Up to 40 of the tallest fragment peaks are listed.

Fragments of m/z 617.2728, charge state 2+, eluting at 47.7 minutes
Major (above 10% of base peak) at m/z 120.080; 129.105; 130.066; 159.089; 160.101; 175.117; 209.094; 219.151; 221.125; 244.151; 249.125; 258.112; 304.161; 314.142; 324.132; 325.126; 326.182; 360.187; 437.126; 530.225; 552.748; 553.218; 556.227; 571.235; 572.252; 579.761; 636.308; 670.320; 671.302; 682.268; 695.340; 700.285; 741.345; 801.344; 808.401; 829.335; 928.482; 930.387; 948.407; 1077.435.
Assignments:
175.117  y_1
682.268  y_3
829.335  y_4
930.387  y_5
1077.435  y_6
304.161  b_3
530.225  y_6-H2O^2
579.761  y_7-H2O^2
129.105  a_2
120.080  imm(F)
Likeliest peptide: GVFTFVC[Glutathione]R
ID confidence: high
Close rivals: n/a
Modifications: glutathionylation on C7
Molecular formula: C53H80N14O16S2
Calculated monoisotopic mass: 1232.5318 Da
Error: -0.6 ppm
Matched intensity: 32%
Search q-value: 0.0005
Measured neutral mass: 1232.531 Da
Order not fixed by the main ion series: G1-V2, V6-C7

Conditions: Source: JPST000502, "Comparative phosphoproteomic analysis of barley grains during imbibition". Sample conditions: organism: Hordeum vulgare; strain: Golden Promise; material: embryo; extract: phosphopeptide enrichment (HAMMOC, titania). Digestion was done with trypsin. Analysis was carried out on TripleTOF 5600.